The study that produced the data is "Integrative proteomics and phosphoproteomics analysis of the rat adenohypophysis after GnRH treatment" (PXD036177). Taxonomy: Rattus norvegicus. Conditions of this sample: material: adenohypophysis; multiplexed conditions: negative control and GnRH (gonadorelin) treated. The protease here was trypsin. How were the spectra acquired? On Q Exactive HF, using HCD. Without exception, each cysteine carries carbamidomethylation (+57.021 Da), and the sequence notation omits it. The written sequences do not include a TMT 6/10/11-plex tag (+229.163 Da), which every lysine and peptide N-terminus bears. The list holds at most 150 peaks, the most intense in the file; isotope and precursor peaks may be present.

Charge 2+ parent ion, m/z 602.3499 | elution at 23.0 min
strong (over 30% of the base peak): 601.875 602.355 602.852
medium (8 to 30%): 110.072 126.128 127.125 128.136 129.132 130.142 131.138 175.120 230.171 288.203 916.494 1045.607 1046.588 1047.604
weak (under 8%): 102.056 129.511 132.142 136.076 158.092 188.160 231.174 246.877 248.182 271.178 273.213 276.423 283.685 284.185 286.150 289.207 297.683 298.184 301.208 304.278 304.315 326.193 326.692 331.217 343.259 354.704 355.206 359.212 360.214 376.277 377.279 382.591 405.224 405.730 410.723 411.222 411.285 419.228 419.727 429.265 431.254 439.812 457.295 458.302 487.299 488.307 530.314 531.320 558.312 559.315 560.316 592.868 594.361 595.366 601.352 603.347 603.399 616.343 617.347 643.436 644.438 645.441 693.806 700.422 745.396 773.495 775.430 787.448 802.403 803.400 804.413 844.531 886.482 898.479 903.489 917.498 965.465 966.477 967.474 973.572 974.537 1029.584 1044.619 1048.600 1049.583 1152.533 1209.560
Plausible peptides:
1) AQTAVSELR, probability 0.99
PTMs: only the fixed ones
Theoretical neutral mass: 1202.6822 Da
Intensity explained: 30%
Source protein: Hsp90 co-chaperone Cdc37-like 1 (Cdc37l1, Q5XIC3)
Taxon: Rattus norvegicus
Stretches of unproven order: A4-V5
Matched peaks: Imm-E 102.056 | reporter 126.128 | reporter 127.125 | reporter 128.136 | reporter 129.132 | reporter 130.142 | reporter 131.138 | reporter isotope 132.142 | y1-NH3 158.092 | y1 175.120 | cleaved tag 230.171 | cleaved tag isotope 231.174 | y2-NH3 271.178 | a1 273.213 | y2 288.203 | y2 isotope 289.207 | b1 301.208 | b2 429.265 | b3 530.314 | b5 700.422 | y7 775.430 | b6 787.448 | b7-H2O 898.479 | y8 903.489 | b7 916.494 | b7 isotope 917.498 | b8 1029.584
Probably co-isolated: IGGHGGEYGEEALQR/3 at m/z 601.31, with b3 457.295 | y4 487.299 | b4 594.361 | y5 616.343 | y7 802.403 | y8 965.465